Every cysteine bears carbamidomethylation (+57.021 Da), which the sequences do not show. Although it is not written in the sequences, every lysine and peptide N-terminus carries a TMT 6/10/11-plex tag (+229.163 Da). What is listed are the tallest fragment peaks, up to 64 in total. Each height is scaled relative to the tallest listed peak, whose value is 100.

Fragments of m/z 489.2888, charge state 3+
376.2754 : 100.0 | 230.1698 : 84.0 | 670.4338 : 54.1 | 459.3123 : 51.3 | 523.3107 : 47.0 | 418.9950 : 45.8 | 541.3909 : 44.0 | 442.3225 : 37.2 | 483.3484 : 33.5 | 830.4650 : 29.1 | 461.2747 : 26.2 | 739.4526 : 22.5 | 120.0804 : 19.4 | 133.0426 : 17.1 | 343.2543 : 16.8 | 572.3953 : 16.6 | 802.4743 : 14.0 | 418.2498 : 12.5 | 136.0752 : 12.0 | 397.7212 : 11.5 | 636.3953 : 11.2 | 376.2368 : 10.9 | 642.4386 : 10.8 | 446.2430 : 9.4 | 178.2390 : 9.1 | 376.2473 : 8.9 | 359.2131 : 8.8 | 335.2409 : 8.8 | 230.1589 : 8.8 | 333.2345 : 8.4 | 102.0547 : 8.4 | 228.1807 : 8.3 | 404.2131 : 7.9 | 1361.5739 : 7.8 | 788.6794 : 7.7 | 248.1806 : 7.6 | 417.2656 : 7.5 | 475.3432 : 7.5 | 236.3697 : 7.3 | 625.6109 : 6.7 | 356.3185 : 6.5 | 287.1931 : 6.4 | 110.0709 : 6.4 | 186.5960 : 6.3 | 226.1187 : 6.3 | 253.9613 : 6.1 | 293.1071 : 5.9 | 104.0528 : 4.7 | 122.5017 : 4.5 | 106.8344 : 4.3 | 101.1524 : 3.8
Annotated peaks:
Imm-E	102.0547
Imm-M	104.0528
Imm-C(cam)	133.0426
intact tag	230.1698
b1	343.2543
y1	376.2754
b2	442.3225
y2-CH4SO	459.3123
y2	523.3107
b3	541.3909
y3-CH4SO	572.3953
y3	636.3953
a4	642.4386
b4	670.4338
a5	802.4743
b5	830.4650
Best hit: LVVECIM[Oxidation]K [firm]
Mods: oxidation on M7
Theoretical neutral mass: 1464.8450 Da
Mass error: -0.3 ppm
Matched intensity: 59%
Bond coverage: 7 of 7
From protein: Cytosolic fatty-acid binding proteins domain-containing protein (FABP4, A0ABI7W7X0)

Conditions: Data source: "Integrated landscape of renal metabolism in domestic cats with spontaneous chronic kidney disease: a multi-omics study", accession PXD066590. The sample was taken from Felis catus. Sample conditions: material: kidney medulla. Digest: trypsin. Source instrument: Orbitrap Fusion Lumos.